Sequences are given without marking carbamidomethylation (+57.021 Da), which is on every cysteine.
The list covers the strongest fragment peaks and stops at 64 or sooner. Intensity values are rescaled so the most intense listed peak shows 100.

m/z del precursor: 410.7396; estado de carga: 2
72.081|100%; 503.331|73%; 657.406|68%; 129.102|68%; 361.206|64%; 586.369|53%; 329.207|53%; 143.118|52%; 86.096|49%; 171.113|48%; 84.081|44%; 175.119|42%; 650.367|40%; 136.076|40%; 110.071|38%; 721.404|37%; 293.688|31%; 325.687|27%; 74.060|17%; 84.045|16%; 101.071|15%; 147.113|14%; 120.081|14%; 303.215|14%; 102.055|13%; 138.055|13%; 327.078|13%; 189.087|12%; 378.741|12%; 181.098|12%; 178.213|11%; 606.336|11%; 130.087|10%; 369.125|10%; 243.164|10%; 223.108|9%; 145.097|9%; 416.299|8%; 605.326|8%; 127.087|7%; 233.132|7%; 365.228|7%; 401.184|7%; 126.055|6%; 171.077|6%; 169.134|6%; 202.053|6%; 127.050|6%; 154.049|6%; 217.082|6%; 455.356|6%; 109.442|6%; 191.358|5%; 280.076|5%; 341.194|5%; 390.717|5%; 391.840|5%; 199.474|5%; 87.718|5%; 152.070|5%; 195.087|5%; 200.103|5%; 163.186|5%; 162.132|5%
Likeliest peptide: VAM(+15.99)SIKR (99%)
PTMs: oxidation on M3; Mass error: +1.2 ppm; Explained intensity: 62%; Cleavages seen: 6 of 6
Labelled peaks:
- 72.081: V immonium
- 84.081: K-NH3 immonium
- 86.096: L/I immonium
- 143.118: a2
- 171.113: b2
- 175.119: y1
- 243.164: y4-H2O^2
- 293.688: y5-CH4SO^2
- 303.215: y2
- 325.687: y5^2
- 329.207: y6-CH4SO^2
- 361.206: y6^2
- 378.741: prec-CH4SO^2
- 416.299: y3
- 503.331: y4
- 586.369: y5-CH4SO
- 650.367: y5
- 657.406: y6-CH4SO
- 721.404: y6

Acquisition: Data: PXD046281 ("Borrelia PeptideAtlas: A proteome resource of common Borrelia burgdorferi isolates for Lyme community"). Sample origin: Borreliella burgdorferi. Experimental condition: run type: fraction series; strain: B31-5A4; extract: total proteome, high pH reversed-phase fractionation; fraction: fraction 2.